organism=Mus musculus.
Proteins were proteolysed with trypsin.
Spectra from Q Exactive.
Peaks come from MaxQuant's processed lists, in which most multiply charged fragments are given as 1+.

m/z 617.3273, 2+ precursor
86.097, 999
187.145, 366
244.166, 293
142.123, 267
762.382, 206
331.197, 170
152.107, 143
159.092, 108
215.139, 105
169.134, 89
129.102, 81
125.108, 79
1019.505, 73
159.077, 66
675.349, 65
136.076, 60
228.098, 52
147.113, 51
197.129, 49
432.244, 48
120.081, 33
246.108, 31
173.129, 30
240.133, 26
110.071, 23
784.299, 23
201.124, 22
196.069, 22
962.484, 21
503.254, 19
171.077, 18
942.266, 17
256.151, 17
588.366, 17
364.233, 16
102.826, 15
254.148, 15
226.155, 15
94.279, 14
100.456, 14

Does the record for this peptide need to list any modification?
No modification to report.

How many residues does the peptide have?
12 residues in total.

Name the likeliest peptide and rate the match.
* LTGSLSGWTSPK [99%]

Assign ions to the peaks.
immonium L/I	86.097
y1-H2O	129.102
y1	147.113
internal TG	159.077
immonium W	159.092
internal SL-CO	173.129
a2	187.145
b2-H2O	197.129
internal SL	201.124
b2	215.139
y2-H2O	226.155
internal TGS-H2O	228.098
y2	244.166
internal TGS	246.108
b3-H2O	254.148
y3	331.197
y4	432.244
y6	675.349
y7	762.382
y9	962.484
y10	1019.505

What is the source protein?
Aconitate hydratase, mitochondrial (Aco2, Q99KI0), residues 234 to 245.

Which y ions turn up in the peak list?
y1, y2, y3, y4, y6, y7, y9 and y10.

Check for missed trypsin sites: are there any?
No.